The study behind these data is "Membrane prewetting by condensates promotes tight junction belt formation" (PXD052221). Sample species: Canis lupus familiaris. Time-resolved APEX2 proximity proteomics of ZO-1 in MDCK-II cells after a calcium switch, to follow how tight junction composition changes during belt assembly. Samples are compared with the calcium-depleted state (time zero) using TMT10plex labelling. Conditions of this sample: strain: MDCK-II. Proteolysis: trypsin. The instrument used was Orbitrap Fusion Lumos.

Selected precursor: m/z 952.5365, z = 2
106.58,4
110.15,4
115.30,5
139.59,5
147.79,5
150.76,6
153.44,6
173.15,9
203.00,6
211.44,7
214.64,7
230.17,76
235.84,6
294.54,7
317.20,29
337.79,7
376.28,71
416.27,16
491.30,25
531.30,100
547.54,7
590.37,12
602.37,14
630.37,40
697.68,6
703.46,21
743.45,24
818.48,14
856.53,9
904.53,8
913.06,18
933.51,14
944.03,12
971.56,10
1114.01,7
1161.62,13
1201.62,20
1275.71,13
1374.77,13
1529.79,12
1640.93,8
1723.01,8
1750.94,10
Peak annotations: 376.28 -> y1 | 491.30 -> y2 | 590.37 -> y3 | 703.46 -> y4 | 818.48 -> y5 | 933.51 -> y6 | 1161.62 -> y8 | 317.20 -> b1 | 416.27 -> b2 | 531.30 -> b3 | 630.37 -> b4 | 743.45 -> b5 | 856.53 -> b6 | 971.56 -> b7 | 1201.62 -> b9 | 602.37 -> a4 | 944.03 -> prec-NH3^2 | 230.17 -> tag ion
Peptide candidates:
1) (+229.16)-SVDVILDDDLVDK(+229.16) (confidence 0.99)
Mods: a TMT 6/10/11-plex tag on the N-terminus and a TMT 6/10/11-plex tag on K13
Chemical formula: C78[13C]8H144N16[15N]2O29
Matched intensity: 73%
Backbone bonds with an ion: 12 of 12
Neutral mass: 1903.058 Da
Order taken from the database: none